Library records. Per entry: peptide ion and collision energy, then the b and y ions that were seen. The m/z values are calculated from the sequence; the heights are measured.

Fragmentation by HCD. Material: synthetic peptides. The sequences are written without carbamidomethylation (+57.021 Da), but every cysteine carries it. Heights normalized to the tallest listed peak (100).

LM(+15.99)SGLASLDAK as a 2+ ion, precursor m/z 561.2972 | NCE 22
```text
m/z 147.113 (I=8) [y1]
m/z 218.150 (I=14) [y2]
m/z 261.127 (I=48) [b2]
m/z 333.177 (I=5) [y3]
m/z 348.159 (I=12) [b3]
m/z 405.180 (I=3) [b4]
m/z 446.261 (I=4) [y4]
m/z 504.755 (I=24) [y10²⁺]
m/z 518.264 (I=11) [b5]
m/z 533.293 (I=12) [y5]
m/z 604.330 (I=25) [y6]
m/z 676.333 (I=11) [b7]
m/z 774.436 (I=16) [y8]
m/z 861.468 (I=100) [y9]
m/z 904.444 (I=6) [b9]
```

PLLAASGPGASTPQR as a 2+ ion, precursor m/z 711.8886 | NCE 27
```text
m/z 211.144 (I=82) [b2]
m/z 324.228 (I=65) [b3]
m/z 400.230 (I=31) [y3]
m/z 466.302 (I=32) [b5]
m/z 553.334 (I=32) [b6]
m/z 588.310 (I=30) [y5]
m/z 813.421 (I=68) [y8]
m/z 870.443 (I=88) [y9]
m/z 957.475 (I=100) [y10]
m/z 1028.512 (I=61) [y11]
m/z 1099.549 (I=76) [y12]
m/z 1212.633 (I=39) [y13]
```

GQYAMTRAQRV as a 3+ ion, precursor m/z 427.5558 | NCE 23
```text
m/z 186.087 (I=15) [b2]
m/z 315.196 (I=1) [y5²⁺]
m/z 349.151 (I=2) [b3]
m/z 365.720 (I=3) [y6²⁺]
m/z 431.240 (I=10) [y7²⁺]
m/z 466.758 (I=25) [y8²⁺]
m/z 473.283 (I=1) [y4]
m/z 548.290 (I=100) [y9²⁺]
```

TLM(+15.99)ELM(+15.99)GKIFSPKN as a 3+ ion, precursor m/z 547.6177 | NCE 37
```text
m/z 131.081 (I=1) [y2²⁺]
m/z 133.061 (I=43) [y1]
m/z 215.139 (I=63) [b2]
m/z 261.156 (I=37) [y2]
m/z 358.208 (I=100) [y3]
m/z 362.174 (I=11) [b3]
m/z 417.248 (I=2) [y7²⁺]
m/z 445.241 (I=43) [y4]
m/z 445.758 (I=2) [y8²⁺]
m/z 491.217 (I=5) [b4]
m/z 519.276 (I=9) [y9²⁺]
m/z 575.818 (I=11) [y10²⁺]
m/z 592.309 (I=26) [y5]
m/z 604.301 (I=3) [b5]
m/z 640.339 (I=7) [y11²⁺]
m/z 705.393 (I=16) [y6]
m/z 713.857 (I=10) [y12²⁺]
m/z 833.488 (I=3) [y7]
m/z 890.509 (I=22) [y8]
m/z 1037.545 (I=9) [y9]
m/z 1150.629 (I=6) [y10]
m/z 1279.672 (I=1) [y11]
```

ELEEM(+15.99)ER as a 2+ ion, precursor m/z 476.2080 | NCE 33
```text
m/z 175.119 (I=27) [y1]
m/z 243.134 (I=11) [b2]
m/z 304.162 (I=24) [y2]
m/z 451.197 (I=31) [y3]
m/z 580.240 (I=54) [y4]
m/z 648.255 (I=100) [b5]
m/z 709.282 (I=65) [y5]
m/z 822.366 (I=2) [y6]
```

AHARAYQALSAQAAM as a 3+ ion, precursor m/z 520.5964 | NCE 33
```text
m/z 150.058 (I=96) [y1]
m/z 209.103 (I=13) [b2]
m/z 221.095 (I=35) [y2]
m/z 280.140 (I=6) [b3]
m/z 399.704 (I=25) [b7²⁺]
m/z 435.222 (I=100) [b8²⁺]
m/z 491.764 (I=85) [b9²⁺]
m/z 535.281 (I=90) [b10²⁺]
m/z 570.799 (I=28) [b11²⁺]
m/z 634.828 (I=48) [b12²⁺]
m/z 670.342 (I=36) [b6]
m/z 670.347 (I=36) [b13²⁺]
m/z 798.401 (I=15) [b7]
m/z 869.438 (I=23) [b8]
m/z 982.522 (I=25) [b9]
m/z 1069.554 (I=7) [b10]
m/z 1140.591 (I=18) [b11]
```

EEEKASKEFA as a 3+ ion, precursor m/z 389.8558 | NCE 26
```text
m/z 237.123 (I=35) [y2]
m/z 326.669 (I=10) [y6²⁺]
m/z 366.166 (I=6) [y3]
m/z 390.716 (I=81) [y7²⁺]
m/z 401.701 (I=20) [b7²⁺]
m/z 455.237 (I=39) [y8²⁺]
m/z 466.222 (I=22) [b8²⁺]
m/z 494.261 (I=53) [y4]
m/z 519.759 (I=15) [y9²⁺]
m/z 581.293 (I=100) [y5]
m/z 652.330 (I=55) [y6]
m/z 802.394 (I=8) [b7]
```

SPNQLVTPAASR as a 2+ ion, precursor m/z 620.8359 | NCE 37
```text
m/z 175.119 (I=9) [y1]
m/z 185.092 (I=18) [b2]
m/z 262.151 (I=3) [y2]
m/z 299.135 (I=8) [b3]
m/z 301.666 (I=1) [y6²⁺]
m/z 333.188 (I=3) [y3]
m/z 404.225 (I=3) [y4]
m/z 427.194 (I=22) [b4]
m/z 501.278 (I=47) [y5]
m/z 540.278 (I=8) [b5]
m/z 577.320 (I=2) [y11²⁺]
m/z 602.326 (I=59) [y6]
m/z 639.346 (I=1) [b6]
m/z 701.394 (I=100) [y7]
m/z 814.478 (I=62) [y8]
m/z 942.537 (I=26) [y9]
m/z 1056.580 (I=24) [y10]
```